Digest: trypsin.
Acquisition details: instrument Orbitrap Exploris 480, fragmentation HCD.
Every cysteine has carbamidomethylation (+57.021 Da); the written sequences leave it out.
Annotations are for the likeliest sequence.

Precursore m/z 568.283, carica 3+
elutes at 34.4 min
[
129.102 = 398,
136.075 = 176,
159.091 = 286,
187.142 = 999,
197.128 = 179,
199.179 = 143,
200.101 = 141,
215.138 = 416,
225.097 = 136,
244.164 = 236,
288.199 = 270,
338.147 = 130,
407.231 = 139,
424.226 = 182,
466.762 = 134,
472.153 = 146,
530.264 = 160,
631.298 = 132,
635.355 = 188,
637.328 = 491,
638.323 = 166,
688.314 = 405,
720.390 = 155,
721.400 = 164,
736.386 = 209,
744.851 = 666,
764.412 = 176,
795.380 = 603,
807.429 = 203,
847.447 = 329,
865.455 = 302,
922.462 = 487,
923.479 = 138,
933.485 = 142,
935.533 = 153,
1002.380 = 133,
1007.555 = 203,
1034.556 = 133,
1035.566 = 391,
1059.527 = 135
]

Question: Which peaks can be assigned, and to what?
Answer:
- 288.199: y2 +LR
- 637.328: y5 +GYE
- 736.386: y6 +V
- 807.429: y7 +A
- 922.462: y8 +D
- 1059.527: y9 +H
- 530.264: y9(2+)
- 631.298: y11(2+) +DS
- 688.314: y12(2+) +N
- 744.851: y13(2+) +L
- 795.380: y14(2+) +T
- 215.138: b2 +IT
- 197.128: b2-H2O
- 187.142: a2
- 225.097: internal-SH
- 136.075: immonium Y

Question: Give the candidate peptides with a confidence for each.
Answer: ITLNDSHDAVGYELR [near certain, 99%]

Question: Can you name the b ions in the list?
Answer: b2.

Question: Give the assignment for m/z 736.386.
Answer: The signal at m/z 736.386 is annotated y6: the last 6 residues (VGYELR), charge 1+.